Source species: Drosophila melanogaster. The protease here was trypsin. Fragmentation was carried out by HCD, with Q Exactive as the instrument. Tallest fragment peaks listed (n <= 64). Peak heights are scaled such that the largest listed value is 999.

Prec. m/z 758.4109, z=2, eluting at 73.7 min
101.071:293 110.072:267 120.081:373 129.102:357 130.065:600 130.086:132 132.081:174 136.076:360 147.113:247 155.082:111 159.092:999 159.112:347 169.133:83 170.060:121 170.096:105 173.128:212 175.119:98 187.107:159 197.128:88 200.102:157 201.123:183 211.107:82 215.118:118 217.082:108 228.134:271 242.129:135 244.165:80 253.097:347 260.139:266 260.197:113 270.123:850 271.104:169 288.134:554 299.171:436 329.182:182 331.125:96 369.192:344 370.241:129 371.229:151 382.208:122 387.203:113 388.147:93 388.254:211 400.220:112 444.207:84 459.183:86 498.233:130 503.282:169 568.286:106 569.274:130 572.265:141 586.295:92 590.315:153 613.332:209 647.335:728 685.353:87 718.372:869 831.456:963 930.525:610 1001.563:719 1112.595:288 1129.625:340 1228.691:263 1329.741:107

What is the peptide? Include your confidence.
WTVQAVLAGSDQLK
Estimated confidence: confident
Alternative assignments: nothing close

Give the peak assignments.
147.113 -> y1, 260.197 -> y2, 388.254 -> y3, 503.282 -> y4, 590.315 -> y5, 647.335 -> y6, 718.372 -> y7, 831.456 -> y8, 930.525 -> y9, 1001.563 -> y10, 1129.625 -> y11, 1228.691 -> y12, 1329.741 -> y13, 288.134 -> b2, 387.203 -> b3, 586.295 -> b5, 129.102 -> y1-H2O, 130.086 -> y1-NH3, 371.229 -> y3-NH3, 1112.595 -> y11-NH3, 270.123 -> b2-H2O, 369.192 -> b3-H2O, 498.233 -> b4-NH3, 568.286 -> b5-H2O, 569.274 -> b5-NH3, 260.139 -> a2, 173.128 -> TV-CO internal, 200.102 -> QA internal, 201.123 -> TV internal, 228.134 -> VQ internal, 299.171 -> VQA internal, 329.182 -> TVQ internal, 331.125 -> SDQ internal, 388.147 -> GSDQ internal, 400.220 -> TVQA internal, 444.207 -> SDQL internal, 101.071 -> immonium Q, 159.092 -> immonium W